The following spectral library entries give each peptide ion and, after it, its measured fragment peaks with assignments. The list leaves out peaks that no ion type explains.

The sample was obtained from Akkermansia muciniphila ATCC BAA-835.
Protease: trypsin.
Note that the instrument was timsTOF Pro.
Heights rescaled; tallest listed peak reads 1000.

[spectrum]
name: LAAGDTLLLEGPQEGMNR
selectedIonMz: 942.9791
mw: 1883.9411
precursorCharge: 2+
    Peak m/z           RA   Annotation
======================================
     345.140           75 internal AGDT
     428.212          171           b5
     477.222          212           y4
     511.249          246       b6-H2O
     529.261          255           b6
     606.257           85           y5
     624.332          320       b7-H2O
     642.343          848           b7
     727.434          317           a8
     737.411          241       b8-H2O
     755.430          582           b8
     831.377          615           y7
     850.502          260       b9-H2O
     850.910          141        y16++
     868.507          213           b9
     888.392         1000           y8
     997.542          243          b10
    1017.436          565           y9
    1054.568          120          b11
    1130.527          346          y10
    1243.597          216          y11
P(correct): 99%

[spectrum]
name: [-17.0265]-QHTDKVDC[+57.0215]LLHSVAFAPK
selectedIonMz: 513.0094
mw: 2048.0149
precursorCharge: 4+
    Peak m/z           RA   Annotation
======================================
     221.102           54           a2
     244.164          172           y2
     249.098           67           b2
     315.201           63           y3
     350.145           96           b3
     462.270          126           y4
     465.172          153           b4
     533.306          328           y5
     593.265          162           b5
     615.353           59       y6-NH3
     621.832          110        y11++
     632.373          178           y6
     701.388           86       y7-H2O
     719.404          198           y7
     838.458           81       y8-H2O
     856.467          147           y8
     967.391          305           b8
    1052.484          120           a9
    1062.453           60       b9-H2O
    1080.470          217           b9
    1330.620          298          b11
    1339.670           71      y12-H2O
    1340.669           74      y12-NH3
    1357.685          260          y12
    1389.657           55          a12
    1399.642          168      b12-H2O
    1417.649          427          b12
    1488.727          109          a13
    1489.731          125  a13 isotope
    1498.709          166      b13-H2O
    1516.716          162          b13
    1569.752           88      b14-H2O
    1587.752          578          b14
    1734.816          170          b15
    1800.926          142          y16
    2049.017         1000    precursor
P(correct): 99%

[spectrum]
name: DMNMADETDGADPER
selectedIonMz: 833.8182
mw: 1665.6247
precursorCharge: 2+
    Peak m/z           RA   Annotation
======================================
     361.117         1000           b3
     401.210          962           y3
     464.165          166           a4
     492.155          756           b4
     516.243          415           y4
     563.196          359           b5
     587.279          355           y5
     644.292          823           y6
     678.232          143           b6
     701.774          191    y13-H2O++
     710.781          347        y13++
     759.324          145           y7
     790.249          274       b7-NH3
     807.278          219           b7
     842.354          136       y8-H2O
     860.370          642           y8
     989.403          506           y9
    1151.397          266          b11
    1266.443          125          b12
P(correct): 99%

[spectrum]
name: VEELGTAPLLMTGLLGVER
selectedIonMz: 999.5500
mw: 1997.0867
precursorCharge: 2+
    Peak m/z           RA   Annotation
======================================
     304.162           27           y2
     358.157           51           b3
     460.248          104           y4
     471.244           76           b4
     573.335           44           y5
     611.302          173       b6-H2O
     629.313          144           b6
     640.875           37    y12-H2O++
     672.355           69           a7
     682.338          344       b7-H2O
     686.420           26           y6
     700.344          440           b7
     743.440           96           y7
     764.426           30        y15++
     811.962           28    y16-H2O++
     820.976           38        y16++
     844.486           59           y8
     876.482           23    y17-H2O++
     910.479           29           b9
     975.529           55           y9
    1298.746           67          y12
    1998.092         1000    precursor
P(correct): 99%